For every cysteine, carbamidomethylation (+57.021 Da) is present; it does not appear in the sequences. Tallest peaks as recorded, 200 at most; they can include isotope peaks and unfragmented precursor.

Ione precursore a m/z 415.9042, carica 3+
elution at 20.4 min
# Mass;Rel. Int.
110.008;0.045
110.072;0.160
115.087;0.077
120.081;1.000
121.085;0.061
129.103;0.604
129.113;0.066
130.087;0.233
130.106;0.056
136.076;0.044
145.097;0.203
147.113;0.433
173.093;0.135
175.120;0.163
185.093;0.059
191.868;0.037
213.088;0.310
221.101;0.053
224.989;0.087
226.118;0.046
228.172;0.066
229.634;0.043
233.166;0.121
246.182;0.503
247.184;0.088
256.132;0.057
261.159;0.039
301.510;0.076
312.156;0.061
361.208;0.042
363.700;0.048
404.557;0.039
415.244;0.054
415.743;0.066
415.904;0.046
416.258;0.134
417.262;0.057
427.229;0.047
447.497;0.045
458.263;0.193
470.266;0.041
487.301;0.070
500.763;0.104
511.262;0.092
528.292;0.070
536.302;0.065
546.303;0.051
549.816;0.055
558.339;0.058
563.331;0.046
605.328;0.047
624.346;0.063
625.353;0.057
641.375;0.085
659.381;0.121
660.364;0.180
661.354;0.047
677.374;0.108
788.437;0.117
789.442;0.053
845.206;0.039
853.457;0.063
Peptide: FLRENKPDVK 0.99
Modified residues: none
Theoretical neutral mass: 1244.6877 Da
Error: +2.4 ppm
Share of listed intensity explained: 61%
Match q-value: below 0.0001
Order not fixed by the main ion series: R3-E4, N5-K6
Assigned peaks: 120.081: immonium F | 121.085: immonium F iso1 | 129.103: y1-H2O | 129.113: immonium R | 130.087: y1-NH3 | 130.106: y1-H2O iso1 | 147.113: y1 | 185.093: int. PD-CO | 213.088: int. PD | 228.172: y2-H2O | 229.634: y4^2 | 233.166: a2 | 246.182: y2 | 247.184: y2 iso1 | 261.159: b2 | 312.156: int. PDV | 361.208: y3 | 415.904: prec^3 | 458.263: y4 | 500.763: b8^2 | 528.292: b4-H2O | 546.303: b4 | 549.816: y9^2 | 788.437: b6 | 789.442: b6 iso1

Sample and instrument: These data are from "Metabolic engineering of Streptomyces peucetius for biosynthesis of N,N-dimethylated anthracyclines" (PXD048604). The material is from Streptomyces peucetius subsp. caesius. enzyme=trypsin. These are HCD spectra acquired on Q Exactive HF.